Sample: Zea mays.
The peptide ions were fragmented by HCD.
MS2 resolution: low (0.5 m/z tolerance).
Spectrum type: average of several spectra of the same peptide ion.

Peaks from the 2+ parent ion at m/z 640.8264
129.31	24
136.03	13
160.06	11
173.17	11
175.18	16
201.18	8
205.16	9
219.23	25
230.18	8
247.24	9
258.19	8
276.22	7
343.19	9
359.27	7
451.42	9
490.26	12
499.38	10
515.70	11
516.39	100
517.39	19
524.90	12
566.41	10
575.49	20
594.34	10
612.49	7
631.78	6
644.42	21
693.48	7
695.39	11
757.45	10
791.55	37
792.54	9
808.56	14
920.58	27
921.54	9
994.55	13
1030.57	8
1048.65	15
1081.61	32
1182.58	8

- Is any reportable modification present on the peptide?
  No, none.

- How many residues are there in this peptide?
  10 amino acid residues.

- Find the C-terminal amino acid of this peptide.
  R (arginine).

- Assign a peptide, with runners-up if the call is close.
  MTQEFKPPFR - 99%

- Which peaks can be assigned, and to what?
  y4 = 516.39; y6 = 791.55; y7 = 920.58; y5 = 644.42; y9++ = 575.49; y4 isotope = 517.39; y1 = 175.18; y8 = 1048.65; y8++ = 524.90; b4 = 490.26; y4-NH3 = 499.38; y9-H2O++ = 566.41; b3-H2O = 343.19; y6 isotope = 792.54; y7 isotope = 921.54; a2 = 205.16; y8-H2O = 1030.57; precursor-H2O++ = 631.78

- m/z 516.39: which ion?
  The peak at m/z 516.39 comes from y4, that is, the last 4 residues (PPFR), charge 1+.